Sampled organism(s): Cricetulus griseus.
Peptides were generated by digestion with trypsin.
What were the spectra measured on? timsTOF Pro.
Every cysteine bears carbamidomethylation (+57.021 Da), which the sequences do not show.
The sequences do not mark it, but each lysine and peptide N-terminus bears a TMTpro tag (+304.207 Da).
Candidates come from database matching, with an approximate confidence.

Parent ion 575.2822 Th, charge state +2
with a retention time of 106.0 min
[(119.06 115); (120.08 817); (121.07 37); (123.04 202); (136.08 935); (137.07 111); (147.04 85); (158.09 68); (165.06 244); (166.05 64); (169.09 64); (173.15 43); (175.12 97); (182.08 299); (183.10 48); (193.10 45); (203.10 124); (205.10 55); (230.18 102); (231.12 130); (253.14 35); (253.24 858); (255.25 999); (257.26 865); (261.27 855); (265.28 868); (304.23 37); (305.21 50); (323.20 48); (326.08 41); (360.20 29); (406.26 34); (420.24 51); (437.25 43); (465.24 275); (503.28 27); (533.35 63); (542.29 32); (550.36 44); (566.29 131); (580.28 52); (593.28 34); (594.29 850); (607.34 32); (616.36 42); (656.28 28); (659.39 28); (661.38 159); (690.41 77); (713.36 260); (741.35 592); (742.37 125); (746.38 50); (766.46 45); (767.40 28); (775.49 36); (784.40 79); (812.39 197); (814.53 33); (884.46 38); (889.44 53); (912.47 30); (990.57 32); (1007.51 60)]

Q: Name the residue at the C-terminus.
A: Tyrosine [Y].

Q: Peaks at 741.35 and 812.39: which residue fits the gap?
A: Here the gap is 71.04, a match for alanine (A) with its residue mass of 71.04.

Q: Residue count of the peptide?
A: Length: 7 residues.

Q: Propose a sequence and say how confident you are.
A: CEFAVGY
Confidence: very likely, 90%

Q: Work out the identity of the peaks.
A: 182.08 [y1+]; 465.24 [b1+]; 594.29 [b2+]; 741.35 [b3+]; 812.39 [b4+]; 437.25 [a1+]; 566.29 [a2+]; 713.36 [a3+]; 784.40 [a4+]; 120.08 [imm F]; 136.08 [imm Y]; 305.21 [whole tag]

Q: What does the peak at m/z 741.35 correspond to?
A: What appears at m/z 741.35 is b3+, namely the first 3 residues (CEF), charge 1+.

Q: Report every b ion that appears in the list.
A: b1, b2, b3 and b4.

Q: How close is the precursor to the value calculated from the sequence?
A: Against the calculated m/z of 575.2821, the error is +0.1 ppm.

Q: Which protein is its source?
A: Leucine--tRNA ligase, cytoplasmic (Lars1, A0A9J7JD54), residues 72 to 78; number of other genes with the same peptide: 1.